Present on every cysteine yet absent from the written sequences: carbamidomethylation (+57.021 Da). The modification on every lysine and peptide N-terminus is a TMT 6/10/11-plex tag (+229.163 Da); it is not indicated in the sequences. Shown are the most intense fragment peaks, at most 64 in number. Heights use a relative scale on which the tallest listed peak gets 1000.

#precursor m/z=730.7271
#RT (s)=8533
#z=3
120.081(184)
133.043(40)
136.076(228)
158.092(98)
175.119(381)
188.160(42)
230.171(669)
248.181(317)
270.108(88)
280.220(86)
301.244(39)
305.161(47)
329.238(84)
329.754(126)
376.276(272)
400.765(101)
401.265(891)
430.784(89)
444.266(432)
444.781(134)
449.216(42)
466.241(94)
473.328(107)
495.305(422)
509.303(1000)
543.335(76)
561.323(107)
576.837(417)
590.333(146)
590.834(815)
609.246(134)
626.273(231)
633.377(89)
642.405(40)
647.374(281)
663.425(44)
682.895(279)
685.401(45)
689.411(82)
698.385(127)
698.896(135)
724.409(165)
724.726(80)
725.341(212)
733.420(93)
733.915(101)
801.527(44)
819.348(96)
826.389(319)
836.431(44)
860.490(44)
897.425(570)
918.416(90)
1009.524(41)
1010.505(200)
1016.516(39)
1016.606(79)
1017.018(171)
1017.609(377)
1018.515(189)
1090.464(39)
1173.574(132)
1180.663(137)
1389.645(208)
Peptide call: KVDSEYIATVCGSFR (confident)
PTMs: only the fixed ones | Molecular formula: C91[13C]8H158N22[15N]2O29S | Precursor mass error: +1.7 ppm | Intensity explained: 62% | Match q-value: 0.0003 | Neutral mass: 2189.159 Da
Marked peaks: y1 175.119 | y4 466.241 | y5 626.273 | y6 725.341 | y7 826.389 | y8 897.425 | y8²⁺ 449.216 | y9 1010.505 | y10 1173.574 | y12 1389.645 | b3 801.527 | b3²⁺ 401.265 | b4²⁺ 444.781 | b5²⁺ 509.303 | b6 1180.663 | b6²⁺ 590.834 | b7²⁺ 647.374 | b8²⁺ 682.895 | b9²⁺ 733.420 | y1-NH3 158.092 | y2-NH3 305.161 | y5-NH3 609.246 | b9-H2O²⁺ 724.409 | prec-H2O³⁺ 724.726 | Imm-F 120.081 | Imm-C(cam) 133.043 | Imm-Y 136.076 | cleaved tag 230.171

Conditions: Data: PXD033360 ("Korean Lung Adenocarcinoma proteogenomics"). Sample from Homo sapiens. Sample details: material: lung tissue; clinical group: never-smoker lung adenocarcinoma without EGFR or ALK alteration; extract: tryptic peptides, high-pH reversed-phase fraction, global proteome; fraction: 8. The sample was digested using trypsin. Fragmentation: HCD; instrument: Q Exactive.